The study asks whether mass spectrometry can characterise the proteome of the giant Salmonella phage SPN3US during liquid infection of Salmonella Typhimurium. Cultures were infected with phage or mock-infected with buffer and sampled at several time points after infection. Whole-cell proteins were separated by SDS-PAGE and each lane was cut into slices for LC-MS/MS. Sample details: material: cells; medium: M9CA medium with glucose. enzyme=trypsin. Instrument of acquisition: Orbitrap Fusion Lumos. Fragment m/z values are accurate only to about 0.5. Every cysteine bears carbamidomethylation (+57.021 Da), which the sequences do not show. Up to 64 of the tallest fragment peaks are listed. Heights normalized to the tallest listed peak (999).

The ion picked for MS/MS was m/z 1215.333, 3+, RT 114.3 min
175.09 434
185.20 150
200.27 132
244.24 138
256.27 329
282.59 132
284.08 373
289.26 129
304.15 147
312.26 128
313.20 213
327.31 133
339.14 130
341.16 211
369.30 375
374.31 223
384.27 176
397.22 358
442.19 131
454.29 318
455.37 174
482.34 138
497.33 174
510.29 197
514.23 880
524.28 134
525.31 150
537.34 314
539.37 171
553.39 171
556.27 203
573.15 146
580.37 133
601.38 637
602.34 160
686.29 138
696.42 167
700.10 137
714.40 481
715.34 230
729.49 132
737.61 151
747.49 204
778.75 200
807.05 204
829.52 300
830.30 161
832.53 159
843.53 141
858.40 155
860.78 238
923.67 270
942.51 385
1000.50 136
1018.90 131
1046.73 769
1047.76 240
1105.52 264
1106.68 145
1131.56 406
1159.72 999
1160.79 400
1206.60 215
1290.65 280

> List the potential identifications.
RVIPAPLLGEIPWLGVSPSQAATGQYLDLSPLER, very strong, 99%

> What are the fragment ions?
  175.09 y1
  185.20 b3²⁺
  256.27 b2
  304.15 y2
  341.16 a3
  369.30 b3
  374.31 b7²⁺
  497.33 y4-NH3
  514.23 y4
  537.34 b5
  553.39 y9²⁺
  580.37 b11²⁺
  601.38 y5
  602.34 y5 13C
  696.42 y6-H2O or y12²⁺
  714.40 y6
  715.34 y6 13C
  729.49 b7-H2O
  747.49 b7
  778.75 b14²⁺
  807.05 b15²⁺
  829.52 y7
  832.53 a8
  843.53 b8-NH3
  923.67 y17²⁺
  942.51 y8
  1046.73 b10
  1047.76 b10 13C
  1105.52 y9
  1106.68 y9 13C
  1159.72 b11
  1160.79 b11 13C
  1206.60 b24²⁺
  1290.65 y11

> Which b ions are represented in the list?
b2, b3, b5, b7, b10, b11, b14, b15 and b24.